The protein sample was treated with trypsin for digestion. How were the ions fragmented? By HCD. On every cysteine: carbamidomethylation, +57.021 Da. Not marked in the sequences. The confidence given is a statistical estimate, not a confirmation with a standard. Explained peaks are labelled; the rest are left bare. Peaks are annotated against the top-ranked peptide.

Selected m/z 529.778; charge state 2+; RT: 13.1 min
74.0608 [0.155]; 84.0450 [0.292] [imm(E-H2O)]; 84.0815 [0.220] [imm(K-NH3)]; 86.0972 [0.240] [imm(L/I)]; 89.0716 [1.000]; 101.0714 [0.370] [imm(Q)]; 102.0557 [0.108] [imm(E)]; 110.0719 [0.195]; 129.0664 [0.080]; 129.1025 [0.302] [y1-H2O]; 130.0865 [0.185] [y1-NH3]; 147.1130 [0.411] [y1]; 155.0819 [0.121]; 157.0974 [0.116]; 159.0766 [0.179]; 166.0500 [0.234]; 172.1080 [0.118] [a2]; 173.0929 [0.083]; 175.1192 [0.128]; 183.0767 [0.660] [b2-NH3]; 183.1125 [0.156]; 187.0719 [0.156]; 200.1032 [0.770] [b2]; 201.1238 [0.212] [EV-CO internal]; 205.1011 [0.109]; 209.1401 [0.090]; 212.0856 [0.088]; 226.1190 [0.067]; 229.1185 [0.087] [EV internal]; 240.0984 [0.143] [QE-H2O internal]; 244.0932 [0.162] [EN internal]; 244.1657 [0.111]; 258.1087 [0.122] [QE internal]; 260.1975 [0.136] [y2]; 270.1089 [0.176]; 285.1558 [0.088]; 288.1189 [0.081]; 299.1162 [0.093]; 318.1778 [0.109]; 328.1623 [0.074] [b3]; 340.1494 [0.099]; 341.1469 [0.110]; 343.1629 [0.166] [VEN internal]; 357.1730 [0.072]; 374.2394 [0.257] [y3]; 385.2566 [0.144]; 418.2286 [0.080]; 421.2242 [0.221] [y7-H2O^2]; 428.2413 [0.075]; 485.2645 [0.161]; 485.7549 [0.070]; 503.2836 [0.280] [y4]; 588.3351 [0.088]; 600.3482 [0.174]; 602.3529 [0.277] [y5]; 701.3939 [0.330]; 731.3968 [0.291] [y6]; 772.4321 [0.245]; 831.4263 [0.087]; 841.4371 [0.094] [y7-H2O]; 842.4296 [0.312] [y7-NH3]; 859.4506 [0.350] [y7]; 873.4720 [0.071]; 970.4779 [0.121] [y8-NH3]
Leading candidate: AQQEVENLK (firm)
Mods: none; Formula: C44H75N13O17; Calculated mass: 1057.5404 Da; Explained intensity: 56%; Cleavages seen: 7 of 8; Residues whose order the peaks leave open: A1-Q2